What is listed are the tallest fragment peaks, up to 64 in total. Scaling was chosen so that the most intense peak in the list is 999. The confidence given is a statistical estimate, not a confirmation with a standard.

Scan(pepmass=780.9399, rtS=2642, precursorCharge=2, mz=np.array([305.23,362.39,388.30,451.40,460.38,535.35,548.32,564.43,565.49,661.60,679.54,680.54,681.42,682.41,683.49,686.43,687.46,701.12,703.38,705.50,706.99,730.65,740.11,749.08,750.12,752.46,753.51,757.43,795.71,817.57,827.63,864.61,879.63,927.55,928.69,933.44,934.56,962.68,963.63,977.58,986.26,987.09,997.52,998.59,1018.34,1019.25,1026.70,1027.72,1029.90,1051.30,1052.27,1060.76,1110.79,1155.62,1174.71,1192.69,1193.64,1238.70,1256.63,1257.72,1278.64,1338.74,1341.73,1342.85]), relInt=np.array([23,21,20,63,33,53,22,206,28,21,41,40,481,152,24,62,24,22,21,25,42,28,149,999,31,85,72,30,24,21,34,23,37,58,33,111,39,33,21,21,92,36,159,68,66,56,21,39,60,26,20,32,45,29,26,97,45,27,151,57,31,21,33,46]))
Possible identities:
1. [iTRAQ8plex]-TEM[Oxidation]SIDLK[iTRAQ8plex], probability 90%
PTMs: an iTRAQ 8-plex tag on the N-terminus, oxidation on M3 and an iTRAQ 8-plex tag on K8 | Precursor error: -2.4 ppm | Bonds covered: 6 of 7 | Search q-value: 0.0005 | Measured neutral mass: 1559.865 Da
Peak annotations:
* 564.43 = y2
* 997.52 = b6
* 682.41 = b3
* 998.59 = b6 isotope
* 451.40 = y1
* 535.35 = b2
* 679.54 = y3
* 879.63 = y5
* 1155.62 = y7
* 565.49 = y2 isotope
* 683.49 = b3 isotope
* 1026.70 = y6

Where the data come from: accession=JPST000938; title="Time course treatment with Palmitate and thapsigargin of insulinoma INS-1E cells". Sample organism: Rattus rattus. Sample conditions: material: INS-1E insulinoma cells; strain: INS-1E. Digestion protease: trypsin. Acquisition details: instrument LTQ Orbitrap Velos, fragmentation CID. The fragment scans are low resolution (about ±0.5 m/z).